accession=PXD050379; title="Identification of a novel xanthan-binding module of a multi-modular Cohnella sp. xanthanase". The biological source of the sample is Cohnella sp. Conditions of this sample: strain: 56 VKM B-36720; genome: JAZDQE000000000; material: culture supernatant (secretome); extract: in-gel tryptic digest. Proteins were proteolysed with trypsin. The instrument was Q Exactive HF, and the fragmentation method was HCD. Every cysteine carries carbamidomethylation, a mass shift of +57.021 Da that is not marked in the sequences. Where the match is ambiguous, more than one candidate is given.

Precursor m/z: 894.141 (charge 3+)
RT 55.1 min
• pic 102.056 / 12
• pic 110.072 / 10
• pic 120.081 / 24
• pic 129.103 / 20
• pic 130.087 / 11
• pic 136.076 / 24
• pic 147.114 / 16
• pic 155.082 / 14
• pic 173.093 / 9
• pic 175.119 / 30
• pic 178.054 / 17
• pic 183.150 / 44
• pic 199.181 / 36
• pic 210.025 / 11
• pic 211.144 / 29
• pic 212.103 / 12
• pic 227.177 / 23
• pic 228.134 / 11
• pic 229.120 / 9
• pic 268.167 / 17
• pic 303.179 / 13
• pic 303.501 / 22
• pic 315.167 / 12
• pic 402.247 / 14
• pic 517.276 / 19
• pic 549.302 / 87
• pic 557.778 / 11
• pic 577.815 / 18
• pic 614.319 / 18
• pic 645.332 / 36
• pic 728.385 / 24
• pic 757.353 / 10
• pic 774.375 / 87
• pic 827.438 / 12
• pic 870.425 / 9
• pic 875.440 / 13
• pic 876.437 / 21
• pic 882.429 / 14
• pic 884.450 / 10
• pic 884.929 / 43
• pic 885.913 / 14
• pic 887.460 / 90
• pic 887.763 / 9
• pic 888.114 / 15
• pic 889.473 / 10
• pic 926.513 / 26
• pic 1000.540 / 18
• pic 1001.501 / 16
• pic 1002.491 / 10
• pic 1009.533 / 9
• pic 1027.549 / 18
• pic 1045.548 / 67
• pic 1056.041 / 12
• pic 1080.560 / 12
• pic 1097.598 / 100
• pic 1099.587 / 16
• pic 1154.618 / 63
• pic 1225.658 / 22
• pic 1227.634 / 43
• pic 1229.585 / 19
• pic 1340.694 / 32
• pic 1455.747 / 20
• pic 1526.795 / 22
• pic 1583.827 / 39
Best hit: LIGATAHYVTAELDAGPIIEQDVQR
Match confidence: 99%
Modified residues: none | Formula: C118H190N32O39 | Explained intensity: 72% | Backbone bonds with an ion: 17 of 24 | Protein: Formyltetrahydrofolate deformylase (purU, A0ABT6TK66) | Measured neutral mass: 2679.401 Da
Matched peaks: immonium E at 102.056, immonium H at 110.072, immonium Y at 136.076, internal GP at 155.082, internal AT at 173.093, y1 at 175.119, internal PI-CO at 183.150, a2 at 199.181, internal PI at 211.144, b2 at 227.177, internal VQ at 228.134, internal LD at 229.120, internal GPI at 268.167, y2 at 303.179, y3 at 402.247, y4 at 517.276, y9 2+ at 549.302, y10 2+ at 577.815, b12 2+ at 614.319, y5 at 645.332, b14 2+ at 728.385, y6-NH3 at 757.353, y6 at 774.375, b8 at 827.438, y7-NH3 at 870.425, y7 at 887.460, b9 at 926.513, y8 at 1000.540, b10-H2O at 1009.533, b10 at 1027.549, y9-NH3 at 1080.560, y9 at 1097.598, y10 at 1154.618, y11 at 1225.658, b12 at 1227.634, y12 at 1340.694, b14 at 1455.747, b15 at 1526.795, b16 at 1583.827